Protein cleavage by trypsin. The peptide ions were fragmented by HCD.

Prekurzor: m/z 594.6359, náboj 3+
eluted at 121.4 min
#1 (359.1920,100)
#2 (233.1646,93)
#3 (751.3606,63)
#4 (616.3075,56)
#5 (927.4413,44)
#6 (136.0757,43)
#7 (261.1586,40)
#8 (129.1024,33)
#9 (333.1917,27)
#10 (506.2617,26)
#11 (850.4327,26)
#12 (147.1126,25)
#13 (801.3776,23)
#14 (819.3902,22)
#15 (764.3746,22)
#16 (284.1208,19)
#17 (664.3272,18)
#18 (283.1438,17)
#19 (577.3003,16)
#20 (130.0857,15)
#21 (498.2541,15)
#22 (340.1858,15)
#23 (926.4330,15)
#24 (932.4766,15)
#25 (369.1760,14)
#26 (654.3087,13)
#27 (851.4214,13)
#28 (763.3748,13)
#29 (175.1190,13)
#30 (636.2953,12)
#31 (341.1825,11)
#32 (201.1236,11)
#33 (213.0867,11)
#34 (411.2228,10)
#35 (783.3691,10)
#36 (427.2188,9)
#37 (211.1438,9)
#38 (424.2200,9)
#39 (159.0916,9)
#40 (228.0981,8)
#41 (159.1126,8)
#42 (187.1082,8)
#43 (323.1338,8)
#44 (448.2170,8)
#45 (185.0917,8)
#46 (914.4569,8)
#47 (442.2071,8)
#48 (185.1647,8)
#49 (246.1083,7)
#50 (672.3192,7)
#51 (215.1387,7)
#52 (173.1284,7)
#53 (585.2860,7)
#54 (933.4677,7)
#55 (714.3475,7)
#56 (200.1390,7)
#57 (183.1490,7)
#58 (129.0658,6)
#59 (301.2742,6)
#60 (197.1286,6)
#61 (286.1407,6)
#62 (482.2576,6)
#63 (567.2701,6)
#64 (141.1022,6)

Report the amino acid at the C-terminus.
K (lysine).

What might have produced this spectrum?
SPLEASSFIVSSAFPDK, probability 0.99

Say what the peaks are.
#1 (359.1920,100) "y3+"
#2 (233.1646,93) "unassigned"
#3 (751.3606,63) "y7+"
#4 (616.3075,56) "unassigned"
#5 (927.4413,44) "unassigned"
#6 (136.0757,43) "unassigned"
#7 (261.1586,40) "unassigned"
#8 (129.1024,33) "y1-H2O+"
#9 (333.1917,27) "unassigned"
#10 (506.2617,26) "y4+"
#11 (850.4327,26) "y8+"
#12 (147.1126,25) "y1+"
#13 (801.3776,23) "b8-H2O+"
#14 (819.3902,22) "b8+"
#15 (764.3746,22) "unassigned"
#16 (284.1208,19) "unassigned"
#17 (664.3272,18) "y6+"
#18 (283.1438,17) "unassigned"
#19 (577.3003,16) "y5+"
#20 (130.0857,15) "y1-NH3+"
#21 (498.2541,15) "b5+"
#22 (340.1858,15) "int. PLE"
#23 (926.4330,15) "unassigned"
#24 (932.4766,15) "b9+"
#25 (369.1760,14) "unassigned"
#26 (654.3087,13) "b7-H2O+"
#27 (851.4214,13) "unassigned"
#28 (763.3748,13) "unassigned"
#29 (175.1190,13) "unassigned"
#30 (636.2953,12) "unassigned"
#31 (341.1825,11) "y3-H2O+"
#32 (201.1236,11) "unassigned"
#33 (213.0867,11) "unassigned"
#34 (411.2228,10) "int. PLEA"
#35 (783.3691,10) "unassigned"
#36 (427.2188,9) "b4+"
#37 (211.1438,9) "unassigned"
#38 (424.2200,9) "unassigned"
#39 (159.0916,9) "unassigned"
#40 (228.0981,8) "int. ASS-H2O"
#41 (159.1126,8) "unassigned"
#42 (187.1082,8) "unassigned"
#43 (323.1338,8) "unassigned"
#44 (448.2170,8) "unassigned"
#45 (185.0917,8) "b2+"
#46 (914.4569,8) "b9-H2O+"
#47 (442.2071,8) "unassigned"
#48 (185.1647,8) "unassigned"
#49 (246.1083,7) "int. ASS"
#50 (672.3192,7) "b7+"
#51 (215.1387,7) "unassigned"
#52 (173.1284,7) "unassigned"
#53 (585.2860,7) "b6+"
#54 (933.4677,7) "unassigned"
#55 (714.3475,7) "unassigned"
#56 (200.1390,7) "unassigned"
#57 (183.1490,7) "unassigned"
#58 (129.0658,6) "unassigned"
#59 (301.2742,6) "unassigned"
#60 (197.1286,6) "unassigned"
#61 (286.1407,6) "unassigned"
#62 (482.2576,6) "y9++"
#63 (567.2701,6) "b6-H2O+"
#64 (141.1022,6) "unassigned"

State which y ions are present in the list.
y1, y3, y4, y5, y6, y7, y8 and y9.